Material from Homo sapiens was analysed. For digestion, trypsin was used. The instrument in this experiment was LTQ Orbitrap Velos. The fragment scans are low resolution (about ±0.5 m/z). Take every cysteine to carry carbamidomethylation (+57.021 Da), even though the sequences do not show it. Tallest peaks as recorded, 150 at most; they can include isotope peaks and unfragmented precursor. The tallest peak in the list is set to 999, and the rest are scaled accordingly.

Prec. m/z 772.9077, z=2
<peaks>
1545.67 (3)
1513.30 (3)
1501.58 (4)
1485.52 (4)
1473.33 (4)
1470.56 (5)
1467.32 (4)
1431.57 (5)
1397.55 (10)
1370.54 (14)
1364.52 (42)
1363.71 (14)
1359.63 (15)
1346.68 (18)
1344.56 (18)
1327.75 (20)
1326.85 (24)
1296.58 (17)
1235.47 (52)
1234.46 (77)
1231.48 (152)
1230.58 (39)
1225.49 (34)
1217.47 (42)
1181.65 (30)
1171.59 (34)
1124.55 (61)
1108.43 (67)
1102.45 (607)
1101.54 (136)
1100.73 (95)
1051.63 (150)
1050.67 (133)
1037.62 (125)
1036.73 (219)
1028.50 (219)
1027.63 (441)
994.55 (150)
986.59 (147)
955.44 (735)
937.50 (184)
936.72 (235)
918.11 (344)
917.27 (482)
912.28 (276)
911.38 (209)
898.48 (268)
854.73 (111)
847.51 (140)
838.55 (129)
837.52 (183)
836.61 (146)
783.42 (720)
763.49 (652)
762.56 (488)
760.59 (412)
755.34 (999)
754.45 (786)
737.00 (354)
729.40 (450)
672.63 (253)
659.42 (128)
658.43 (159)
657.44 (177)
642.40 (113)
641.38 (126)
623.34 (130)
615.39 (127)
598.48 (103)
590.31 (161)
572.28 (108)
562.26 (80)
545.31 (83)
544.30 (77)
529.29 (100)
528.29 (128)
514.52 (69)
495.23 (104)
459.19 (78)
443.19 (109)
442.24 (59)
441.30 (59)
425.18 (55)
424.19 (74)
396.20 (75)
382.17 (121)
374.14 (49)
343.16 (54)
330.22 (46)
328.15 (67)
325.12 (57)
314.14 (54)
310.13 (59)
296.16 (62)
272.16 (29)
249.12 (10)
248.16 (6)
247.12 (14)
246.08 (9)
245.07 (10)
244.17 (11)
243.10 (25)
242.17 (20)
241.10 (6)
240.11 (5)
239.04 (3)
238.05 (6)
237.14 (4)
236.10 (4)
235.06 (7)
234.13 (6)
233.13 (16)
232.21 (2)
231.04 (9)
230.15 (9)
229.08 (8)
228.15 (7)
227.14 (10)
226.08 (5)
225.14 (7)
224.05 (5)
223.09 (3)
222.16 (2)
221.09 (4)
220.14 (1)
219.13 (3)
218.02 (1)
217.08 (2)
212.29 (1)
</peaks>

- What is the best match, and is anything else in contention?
  LSLEFGDPASSLFR(+6)
Estimated probability: 0.99

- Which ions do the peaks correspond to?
  296.16: b3-H2O | 310.13: y2-H2O | 314.14: b3 | 328.15: y2 | 424.19: y3-NH3 | 441.30: y3 | 443.19: b4 | 528.29: y4 | 562.26: a5 | 572.28: b5-H2O | 590.31: b5 | 615.39: y5 | 763.49: precursor-H2O^2 | 783.42: y7 | 898.48: y8 | 955.44: y9 | 1102.45: y10 | 1217.47: b12 | 1231.48: y11 | 1364.52: b13

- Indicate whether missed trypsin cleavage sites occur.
  None present.

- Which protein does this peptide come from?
  2',5'-phosphodiesterase 12 (PDE12, Q6L8Q7), residues 183 to 196.

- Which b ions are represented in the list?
  b3, b4, b5, b12 and b13.